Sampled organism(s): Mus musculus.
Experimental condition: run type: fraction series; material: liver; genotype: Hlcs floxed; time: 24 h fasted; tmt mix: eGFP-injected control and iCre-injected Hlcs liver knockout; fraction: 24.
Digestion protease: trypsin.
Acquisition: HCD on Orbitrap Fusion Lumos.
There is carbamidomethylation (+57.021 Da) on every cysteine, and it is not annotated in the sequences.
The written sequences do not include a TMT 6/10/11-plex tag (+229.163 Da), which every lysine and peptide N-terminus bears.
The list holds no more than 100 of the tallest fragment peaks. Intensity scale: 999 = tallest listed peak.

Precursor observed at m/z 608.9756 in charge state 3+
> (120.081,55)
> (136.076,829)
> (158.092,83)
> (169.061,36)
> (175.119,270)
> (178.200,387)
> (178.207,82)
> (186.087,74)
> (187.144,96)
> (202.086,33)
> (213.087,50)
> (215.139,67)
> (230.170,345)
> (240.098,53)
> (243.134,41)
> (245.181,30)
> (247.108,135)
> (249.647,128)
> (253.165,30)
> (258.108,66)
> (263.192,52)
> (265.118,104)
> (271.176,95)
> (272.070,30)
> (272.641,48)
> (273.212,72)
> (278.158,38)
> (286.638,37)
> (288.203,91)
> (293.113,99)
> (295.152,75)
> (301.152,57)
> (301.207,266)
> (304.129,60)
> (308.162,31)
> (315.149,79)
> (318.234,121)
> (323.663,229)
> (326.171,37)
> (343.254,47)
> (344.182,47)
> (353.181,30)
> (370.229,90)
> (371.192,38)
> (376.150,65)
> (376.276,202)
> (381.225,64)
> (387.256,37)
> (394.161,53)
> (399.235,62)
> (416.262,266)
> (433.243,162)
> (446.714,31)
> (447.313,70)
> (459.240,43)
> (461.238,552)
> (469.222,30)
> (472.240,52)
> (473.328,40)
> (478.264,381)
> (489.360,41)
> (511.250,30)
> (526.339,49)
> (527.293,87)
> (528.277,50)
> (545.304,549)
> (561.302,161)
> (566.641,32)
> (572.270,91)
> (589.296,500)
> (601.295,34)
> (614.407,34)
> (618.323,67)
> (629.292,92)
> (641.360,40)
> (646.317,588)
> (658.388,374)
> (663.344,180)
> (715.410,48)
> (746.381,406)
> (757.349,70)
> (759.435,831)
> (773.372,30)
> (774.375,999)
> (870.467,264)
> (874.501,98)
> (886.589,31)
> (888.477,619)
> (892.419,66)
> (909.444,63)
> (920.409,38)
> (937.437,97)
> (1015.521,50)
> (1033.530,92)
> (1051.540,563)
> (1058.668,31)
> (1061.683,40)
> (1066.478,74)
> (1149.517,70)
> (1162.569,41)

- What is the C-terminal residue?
  Arginine, symbol R.

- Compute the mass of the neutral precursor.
  Take the m/z, subtract 1.00728, multiply what remains by 3, and you get 1823.905 Da.

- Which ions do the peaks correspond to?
  136.076 immonium Y | 158.092 y1-NH3 | 175.119 y1 | 186.087 internal QG | 187.144 internal TI-CO | 215.139 internal TI | 230.170 cleaved tag | 240.098 internal EQ-H2O | 243.134 internal IE | 258.108 internal EQ | 265.118 internal YE-CO | 271.176 y2-NH3 | 273.212 a1 | 288.203 y2 | 293.113 internal YE | 301.207 b1 | 326.171 internal ETI-H2O | 344.182 internal ETI | 353.181 internal IEQ-H2O | 371.192 internal IEQ | 376.150 internal YET-H2O | 394.161 internal YET | 399.235 y3-NH3 | 416.262 y3 | 433.243 a2 | 461.238 b2 | 472.240 internal TIEQ | 527.293 y4-H2O | 528.277 y4-NH3 | 545.304 y4 | 561.302 a3 | 572.270 b3-NH3 | 589.296 b3 | 618.323 a4 | 629.292 b4-NH3 | 641.360 y5-NH3 | 646.317 b4 | 658.388 y5 | 746.381 a5 | 757.349 b5-NH3 | 759.435 y6 | 774.375 b5 | 870.467 y7-H2O | 888.477 y7 | 909.444 a6 | 920.409 b6-NH3 | 937.437 b6 | 1033.530 y8-H2O | 1051.540 y8 | 1066.478 b7 | 1149.517 b8-H2O | 1162.569 y9-NH3

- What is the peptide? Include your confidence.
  {"ACQGQYETIEQLR": "99%"}

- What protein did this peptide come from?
  TBC1 domain family member 10A (Tbc1d10a, P58802), residues 323 to 335.